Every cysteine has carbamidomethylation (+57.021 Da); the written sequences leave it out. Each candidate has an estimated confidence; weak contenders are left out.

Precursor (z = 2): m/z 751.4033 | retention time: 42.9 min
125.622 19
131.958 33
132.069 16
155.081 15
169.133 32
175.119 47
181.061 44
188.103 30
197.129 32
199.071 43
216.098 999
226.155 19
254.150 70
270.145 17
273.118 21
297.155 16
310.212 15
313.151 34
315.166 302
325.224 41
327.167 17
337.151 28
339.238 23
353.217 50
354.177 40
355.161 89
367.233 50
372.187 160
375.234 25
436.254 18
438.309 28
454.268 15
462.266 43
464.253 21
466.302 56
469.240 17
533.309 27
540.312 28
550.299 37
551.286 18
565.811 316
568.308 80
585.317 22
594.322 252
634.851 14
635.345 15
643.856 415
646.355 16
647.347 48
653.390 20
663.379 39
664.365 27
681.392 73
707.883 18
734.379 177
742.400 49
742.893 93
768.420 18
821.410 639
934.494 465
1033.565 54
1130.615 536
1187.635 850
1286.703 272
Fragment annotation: {"y1": 175.119, "y3": 375.234, "y4": 462.266, "y6": 647.347, "y7": 734.379, "y8": 821.410, "y9": 934.494, "y10": 1033.565, "y11": 1130.615, "y11^2": 565.811, "y12": 1187.635, "y12^2": 594.322, "y13": 1286.703, "y13^2": 643.856, "y14^2": 707.883, "b2": 216.098, "b3": 315.166, "b4": 372.187, "b5": 469.240, "b6": 568.308, "b7": 681.392, "b8": 768.420, "y12-H2O^2": 585.317, "y13-H2O^2": 634.851, "y13-NH3^2": 635.345, "b2-NH3": 199.071, "b3-H2O": 297.155, "b4-H2O": 354.177, "b4-NH3": 355.161, "b6-H2O": 550.299, "b6-NH3": 551.286, "b7-H2O": 663.379, "b7-NH3": 664.365, "a2": 188.103, "a6": 540.312, "precursor-H2O^2": 742.400, "precursor-NH3^2": 742.893, "int GP": 155.081, "int PV-CO": 169.133, "int PV": 197.129, "int VGP": 254.150, "int SNA": 273.118, "int PVL": 310.212, "int VGPV": 353.217, "int GPVL": 367.233}
Match: SQVGPVLSSNASTVR
Chance of being right: 99%
Calculated mass: 1500.7896 Da
Precursor error: +1.6 ppm
Explained intensity: 93%
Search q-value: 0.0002
Protein match: Pre-mRNA-splicing factor cwf24 (cwf24, Q9P6R8)
Residues: 164-178
Precursor neutral mass: 1500.792 Da
Order not fixed by the main ion series: N10-A11, T13-V14

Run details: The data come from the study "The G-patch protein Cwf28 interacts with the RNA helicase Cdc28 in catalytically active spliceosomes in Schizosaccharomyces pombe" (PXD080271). Sample organism: Schizosaccharomyces pombe. Experimental condition: strain: h- cwf28-TAP::KanMX4; genotype: Cwf28 C-terminally TAP-tagged; material: tandem affinity purification eluate from cells; treatment: bait: Cwf28-TAP; medium: YE + 5S, 32 °C; extract: tandem affinity purification, tryptic digest. Cleavage enzyme: trypsin. Acquired on LTQ Orbitrap Elite with HCD.